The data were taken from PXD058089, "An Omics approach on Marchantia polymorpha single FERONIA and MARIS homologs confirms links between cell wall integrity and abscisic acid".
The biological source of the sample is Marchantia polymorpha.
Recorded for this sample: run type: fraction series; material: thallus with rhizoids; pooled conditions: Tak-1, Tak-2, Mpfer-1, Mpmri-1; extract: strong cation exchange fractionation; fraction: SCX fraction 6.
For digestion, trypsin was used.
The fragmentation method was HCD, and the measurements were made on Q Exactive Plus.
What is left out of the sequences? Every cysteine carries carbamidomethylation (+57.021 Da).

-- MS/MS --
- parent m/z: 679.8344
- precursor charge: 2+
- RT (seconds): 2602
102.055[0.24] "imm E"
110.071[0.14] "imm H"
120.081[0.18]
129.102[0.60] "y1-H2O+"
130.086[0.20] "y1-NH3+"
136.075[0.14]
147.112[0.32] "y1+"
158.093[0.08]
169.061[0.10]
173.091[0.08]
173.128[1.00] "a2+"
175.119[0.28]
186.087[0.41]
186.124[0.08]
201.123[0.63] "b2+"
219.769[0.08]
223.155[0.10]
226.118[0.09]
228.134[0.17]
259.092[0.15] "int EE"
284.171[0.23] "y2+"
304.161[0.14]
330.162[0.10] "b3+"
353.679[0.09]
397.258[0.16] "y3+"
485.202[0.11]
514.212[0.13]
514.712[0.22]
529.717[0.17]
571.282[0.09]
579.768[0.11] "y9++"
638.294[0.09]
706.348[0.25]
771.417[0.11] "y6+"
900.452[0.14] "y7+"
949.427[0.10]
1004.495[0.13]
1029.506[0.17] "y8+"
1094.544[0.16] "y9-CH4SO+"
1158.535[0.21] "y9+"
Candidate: SLEEENM[Oxidation]ILHK [99%]
Mods: oxidation on M7 | Monoisotopic mass: 1357.6548 Da | Precursor mass error: -0.4 ppm | Intensity explained: 58% | Bonds covered: 7 of 10 | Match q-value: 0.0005